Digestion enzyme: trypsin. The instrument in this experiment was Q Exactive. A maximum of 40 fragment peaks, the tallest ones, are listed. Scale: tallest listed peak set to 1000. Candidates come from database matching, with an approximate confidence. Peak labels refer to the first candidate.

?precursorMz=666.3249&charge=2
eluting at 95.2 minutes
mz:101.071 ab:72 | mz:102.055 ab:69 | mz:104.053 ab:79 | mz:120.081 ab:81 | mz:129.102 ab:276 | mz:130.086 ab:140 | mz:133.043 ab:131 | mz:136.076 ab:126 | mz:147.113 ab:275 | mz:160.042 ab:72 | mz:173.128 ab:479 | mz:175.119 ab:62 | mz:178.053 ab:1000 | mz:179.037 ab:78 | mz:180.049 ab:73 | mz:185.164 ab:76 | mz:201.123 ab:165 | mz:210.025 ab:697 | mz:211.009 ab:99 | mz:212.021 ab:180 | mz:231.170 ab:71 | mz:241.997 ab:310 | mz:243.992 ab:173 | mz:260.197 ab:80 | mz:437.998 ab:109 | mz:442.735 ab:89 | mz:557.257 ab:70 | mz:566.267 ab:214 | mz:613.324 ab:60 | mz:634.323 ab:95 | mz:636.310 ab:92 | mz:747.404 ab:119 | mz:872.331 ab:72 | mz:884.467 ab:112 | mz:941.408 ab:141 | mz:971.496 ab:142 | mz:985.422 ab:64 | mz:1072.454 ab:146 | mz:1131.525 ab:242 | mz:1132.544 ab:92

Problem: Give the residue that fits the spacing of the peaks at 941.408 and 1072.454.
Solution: That is a gap of 131.046, so it matches methionine (M) (residue mass 131.040).

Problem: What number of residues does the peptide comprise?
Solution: A total of 11 residues.

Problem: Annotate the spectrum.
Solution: a2 173.128 | y1-H2O 129.102 | y1 147.113 | y9 1131.525 | y9++ 566.267 | b2 201.123 | b9 1072.454 | y8 971.496 | b8 941.408 | y1-NH3 130.086 | imm(C(cam)) 133.043 | y6 747.404 | y7 884.467 | y5 634.323 | y7++ 442.735 | y2 260.197 | imm(M) 104.053 | y9-H2O++ 557.257 | imm(E) 102.055

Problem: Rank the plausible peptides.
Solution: TVC[+57.0215]SHIENMIK - high, 99%

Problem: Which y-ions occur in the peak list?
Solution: y1, y2, y5, y6, y7, y8 and y9.

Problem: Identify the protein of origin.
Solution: Large ribosomal subunit protein uL6 (RpL9, P50882), residues 70 to 80.

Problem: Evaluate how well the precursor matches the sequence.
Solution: Compared with the calculated m/z (666.3259), the error amounts to -1.6 ppm.